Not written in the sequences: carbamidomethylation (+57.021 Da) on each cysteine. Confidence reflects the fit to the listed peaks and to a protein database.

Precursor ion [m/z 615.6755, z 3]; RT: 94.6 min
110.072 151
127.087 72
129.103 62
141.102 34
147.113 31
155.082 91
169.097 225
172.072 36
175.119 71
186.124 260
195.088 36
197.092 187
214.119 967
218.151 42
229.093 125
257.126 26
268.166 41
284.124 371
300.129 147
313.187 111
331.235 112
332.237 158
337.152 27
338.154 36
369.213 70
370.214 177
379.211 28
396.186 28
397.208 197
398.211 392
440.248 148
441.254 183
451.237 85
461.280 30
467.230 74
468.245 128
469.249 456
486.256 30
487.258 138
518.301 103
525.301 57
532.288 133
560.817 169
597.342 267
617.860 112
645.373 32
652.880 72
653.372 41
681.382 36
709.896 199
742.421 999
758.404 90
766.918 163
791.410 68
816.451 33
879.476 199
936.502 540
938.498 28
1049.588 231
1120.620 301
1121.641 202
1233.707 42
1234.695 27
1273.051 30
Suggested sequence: VNVNGGAIALGHPLGATGAR, probability 0.85; or VNVNGGAIAIGHPLGATGAR, probability 0.15
Mass alone cannot separate the I and L versions.
PTMs: none
Chemical formula: C79H133N27O24
Theoretical neutral mass: 1844.0017 Da
Mass error: +1.6 ppm
Cleavages seen: 14 of 19
Precursor neutral mass: 1844.005 Da
Annotated peaks for the first candidate:
Imm-H	110.072
int NG	172.072
y1	175.119
a2	186.124
int GH	195.088
b2-NH3	197.092
b2	214.119
int NGG	229.093
int PLG	268.166
int NGGA	300.129
b3	313.187
int ALGH	379.211
y9^2	440.248
b5-NH3	467.230
y11^2	525.301
y6	532.288
y12^2	560.817
y7	645.373
y14^2	652.880
y15^2	681.382
y16^2	709.896
y8	742.421
y17-NH3^2	758.404
y17^2	766.918
y18^2	816.451
y9	879.476
y10	936.502
y11	1049.588
y12	1120.620
y13	1233.707

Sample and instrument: Protease: trypsin. Acquisition was done on Q Exactive.